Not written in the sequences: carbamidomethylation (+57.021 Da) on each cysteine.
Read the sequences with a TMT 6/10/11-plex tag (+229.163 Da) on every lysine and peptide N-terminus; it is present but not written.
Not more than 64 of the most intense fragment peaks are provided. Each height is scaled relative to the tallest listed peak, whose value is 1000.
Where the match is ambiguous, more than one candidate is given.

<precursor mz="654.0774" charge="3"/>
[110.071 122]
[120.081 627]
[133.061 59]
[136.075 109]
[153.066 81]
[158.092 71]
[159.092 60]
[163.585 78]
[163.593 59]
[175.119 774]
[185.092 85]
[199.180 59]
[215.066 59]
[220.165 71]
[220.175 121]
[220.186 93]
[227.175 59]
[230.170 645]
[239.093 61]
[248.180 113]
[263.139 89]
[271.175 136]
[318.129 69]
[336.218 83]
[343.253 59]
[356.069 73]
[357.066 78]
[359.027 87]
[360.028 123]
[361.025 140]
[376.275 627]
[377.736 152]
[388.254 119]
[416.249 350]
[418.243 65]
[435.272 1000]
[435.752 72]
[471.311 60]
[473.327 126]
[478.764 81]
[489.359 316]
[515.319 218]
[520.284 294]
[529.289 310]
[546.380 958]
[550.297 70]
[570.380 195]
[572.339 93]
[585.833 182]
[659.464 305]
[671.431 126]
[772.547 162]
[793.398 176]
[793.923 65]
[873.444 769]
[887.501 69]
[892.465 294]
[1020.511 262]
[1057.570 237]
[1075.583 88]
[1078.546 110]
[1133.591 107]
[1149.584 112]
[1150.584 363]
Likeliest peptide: VAAVTTDSTILLGLK, 99%
PTMs: only the fixed ones | Monoisotopic mass: 1959.2022 Da | Explained intensity: 30% | Protein match: Amino acid ABC transporter substrate-binding protein (DQK91_12575, A0A6P1ZHA6) | Position in protein: 183-197 | Taxon: Oceanidesulfovibrio marinus | Observed mass: 1959.210 Da | Residues whose order the peaks leave open: V1-A3, T6-D7, S8-T9
Labelled peaks:
546.38  y3
230.17  whole tag
376.28  y1
489.36  y2
659.46  y4
1057.57  b9-H2O
570.38  b4
772.55  y5
671.43  b5
1075.58  b9
318.13  internal TTD
887.50  b7
471.31  b3
Likely co-fragmented peptide: WVGWDFIR/2 at m/z 654.36, with y1 175.12, y3 435.27, b2 515.32, y4 550.30, b3 572.34, y6 793.40, b5 873.44, y7 892.47, b6 1020.51, b7 1133.59

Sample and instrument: The sample was prepared from Oceanidesulfovibrio marinus. Sample details: run type: fraction series; strain: CS1; material: cells. The protease used was trypsin. Measured on Q Exactive Plus (HCD).